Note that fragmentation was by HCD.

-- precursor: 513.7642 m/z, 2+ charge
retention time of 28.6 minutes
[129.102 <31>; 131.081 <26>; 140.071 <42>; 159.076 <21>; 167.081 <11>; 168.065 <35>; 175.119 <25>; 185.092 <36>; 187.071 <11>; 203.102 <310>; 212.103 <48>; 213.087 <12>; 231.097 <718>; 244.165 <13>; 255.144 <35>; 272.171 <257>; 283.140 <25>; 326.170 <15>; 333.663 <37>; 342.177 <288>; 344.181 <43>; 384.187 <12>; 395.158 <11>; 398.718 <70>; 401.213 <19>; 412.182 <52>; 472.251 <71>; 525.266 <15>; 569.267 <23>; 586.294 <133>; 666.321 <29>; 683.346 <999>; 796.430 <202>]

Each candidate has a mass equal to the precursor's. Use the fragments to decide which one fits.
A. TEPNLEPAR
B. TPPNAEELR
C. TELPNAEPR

C fits best. b and y ion matches: 5 for A, 1 for B and 11 for C.

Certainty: firm
What each peak is:
mz,ion
175.119,y1
203.102,a2
212.103,int. PN
213.087,b2-H2O
231.097,b2
255.144,y2-NH3
272.171,y2
283.140,int. PNA
326.170,b3-H2O
333.663,y6-NH3²⁺
342.177,y6²⁺
344.181,b3
384.187,y3-NH3
398.718,y7²⁺
401.213,y3
412.182,int. PNAE
472.251,y4
569.267,y5-NH3
586.294,y5
666.321,y6-NH3
683.346,y6
796.430,y7